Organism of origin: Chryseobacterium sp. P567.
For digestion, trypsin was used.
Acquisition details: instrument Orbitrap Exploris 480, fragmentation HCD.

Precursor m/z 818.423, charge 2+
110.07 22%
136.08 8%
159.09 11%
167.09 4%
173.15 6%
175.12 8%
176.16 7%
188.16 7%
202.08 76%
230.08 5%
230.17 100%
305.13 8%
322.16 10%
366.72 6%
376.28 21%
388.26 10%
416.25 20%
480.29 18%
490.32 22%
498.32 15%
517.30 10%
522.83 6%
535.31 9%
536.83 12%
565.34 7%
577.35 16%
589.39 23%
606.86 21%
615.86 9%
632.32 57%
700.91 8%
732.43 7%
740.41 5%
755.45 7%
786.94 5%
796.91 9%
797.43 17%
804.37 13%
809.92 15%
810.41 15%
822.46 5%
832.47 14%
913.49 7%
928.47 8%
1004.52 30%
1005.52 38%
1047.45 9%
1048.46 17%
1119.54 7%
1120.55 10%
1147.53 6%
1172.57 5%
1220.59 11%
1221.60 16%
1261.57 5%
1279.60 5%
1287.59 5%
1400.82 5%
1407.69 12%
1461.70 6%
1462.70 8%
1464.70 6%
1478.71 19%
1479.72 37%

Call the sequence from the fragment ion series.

Precursor record: m/z 818.423 | charge 2+ | neutral mass 1634.831 Da.

y series read C-terminus first; origin at water plus a proton (19.018):
y1 376.28: +357.26 = K(+229.16)
y2 490.32: +114.04 = N
y3 589.39: +99.07 = V
y5 832.47: +243.08 = possibly D + Q, or E + N
y7 1004.52: +172.05 = possibly D + G
y8 1119.54: +115.02 = possibly D
y9 1220.59: +101.05 = T
From the final y ion to the whole peptide (MH+): 415.25 = W with the terminal +229.16

We read the b series from the N-terminus, starting from a proton (1.007):
b1 416.25: +415.24 = W with the terminal +229.16
b2 517.30: +101.05 = T
b3 632.32: +115.02 = possibly D
b5 804.37: +172.05 = possibly D + G
b7 1047.45: +243.08 = possibly D + Q, or E + N
Whole peptide (MH+, less water) minus the last b ion: 570.38 = unidentified residues

What the steps support is [+229.1629]-WT<115.02><172.05><243.08>VNK[+229.1629]; they leave the rest open.

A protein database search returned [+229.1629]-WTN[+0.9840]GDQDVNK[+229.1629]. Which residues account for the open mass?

115.02: N[+0.9840], 115.027 by calculation
172.05: GD, 172.048 by calculation
243.08: QD, 243.086 by calculation
Peptide mass: 1634.831 Da (calculated).

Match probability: 0.99
Marked peaks:
376.28 → y1
490.32 → y2
589.39 → y3
832.47 → y5
1004.52 → y7
1119.54 → y8
1220.59 → y9
416.25 → b1
517.30 → b2
632.32 → b3
804.37 → b5
1047.45 → b7
388.26 → a1
809.92 → prec-NH3++
159.09 → Imm-W
230.17 → cleaved tag
1005.52 → y7 isotope